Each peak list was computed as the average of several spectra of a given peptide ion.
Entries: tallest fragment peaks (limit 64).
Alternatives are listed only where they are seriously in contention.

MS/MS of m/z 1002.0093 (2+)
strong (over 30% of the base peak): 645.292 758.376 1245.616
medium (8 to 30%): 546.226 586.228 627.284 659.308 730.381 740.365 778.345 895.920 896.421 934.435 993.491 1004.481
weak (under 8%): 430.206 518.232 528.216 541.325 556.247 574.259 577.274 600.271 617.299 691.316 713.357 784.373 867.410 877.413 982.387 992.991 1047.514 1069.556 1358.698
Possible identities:
- LVGC[+57.0215]GSAIPTLGVSNDDLSK (prob. 0.99)
Modifications: carbamidomethylation on C4
Theoretical neutral mass: 2002.0041 Da
Share of listed intensity explained: 84%
Cleavages seen: 12 of 19
Ion assignments:
- y5, 577.274
- y6, 691.316
- y7, 778.345
- y8, 877.413
- y9, 934.435
- y10, 1047.514
- y12, 1245.616
- y13, 1358.698
- y17^2, 867.410
- y18^2, 895.920
- b4, 430.206
- b6, 574.259
- b7, 645.292
- b8, 758.376
- b11, 1069.556
- b6-H2O, 556.247
- b7-H2O, 627.284
- b8-H2O, 740.365
- a7, 617.299
- a8, 730.381
- parent-H2O^2, 992.991
- parent-NH3^2, 993.491
- y18^2 M+1, 896.421

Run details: Species: Zea mays. Fragmentation by CID.